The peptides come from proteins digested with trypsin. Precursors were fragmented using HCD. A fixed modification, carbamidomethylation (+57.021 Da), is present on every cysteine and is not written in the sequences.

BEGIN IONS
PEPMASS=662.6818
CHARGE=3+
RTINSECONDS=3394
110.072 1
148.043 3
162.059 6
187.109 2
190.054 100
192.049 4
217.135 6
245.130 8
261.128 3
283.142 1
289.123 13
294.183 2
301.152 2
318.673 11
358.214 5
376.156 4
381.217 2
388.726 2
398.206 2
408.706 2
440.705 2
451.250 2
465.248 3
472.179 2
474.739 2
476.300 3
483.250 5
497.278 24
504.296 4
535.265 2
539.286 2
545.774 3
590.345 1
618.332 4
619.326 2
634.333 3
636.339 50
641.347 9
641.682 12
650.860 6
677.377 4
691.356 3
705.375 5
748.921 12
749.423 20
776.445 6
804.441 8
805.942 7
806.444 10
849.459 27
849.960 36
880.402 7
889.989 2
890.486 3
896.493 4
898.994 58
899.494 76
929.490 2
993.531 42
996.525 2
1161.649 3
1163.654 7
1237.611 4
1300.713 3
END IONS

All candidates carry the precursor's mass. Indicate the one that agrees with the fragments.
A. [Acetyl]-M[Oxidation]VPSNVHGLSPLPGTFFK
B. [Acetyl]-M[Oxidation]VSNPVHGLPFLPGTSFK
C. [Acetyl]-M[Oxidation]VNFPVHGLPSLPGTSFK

Which one? B, [Acetyl]-M[Oxidation]VSNPVHGLPFLPGTSFK.

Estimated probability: 99%
Peak labels:
294.183  y2
381.217  y3
539.286  y5
636.339  y6
318.673  y6(2+)
749.423  y7
896.493  y8
497.278  y9(2+)
1163.654  y11
1300.713  y12
650.860  y12(2+)
748.921  y14(2+)
805.942  y15(2+)
849.459  y16(2+)
898.994  y17(2+)
190.054  b1
289.123  b2
376.156  b3
880.402  b8
440.705  b8(2+)
545.774  b10(2+)
1237.611  b11
618.332  y6-H2O
889.989  y17-H2O(2+)
890.486  y17-NH3(2+)
929.490  b9-CH4SO
162.059  a1
261.128  a2
641.347  p-CH4SO(3+)
187.109  int VS
217.135  int PF-CO
245.130  int PF
283.142  int VSN-H2O
301.152  int VSN
358.214  int LPF
398.206  int VSNP
504.296  int PVHGL
110.072  H immonium
641.682  p-CH4SO(3+) 13C
806.444  y15(2+) 13C
849.960  y16(2+) 13C
899.494  y17(2+) 13C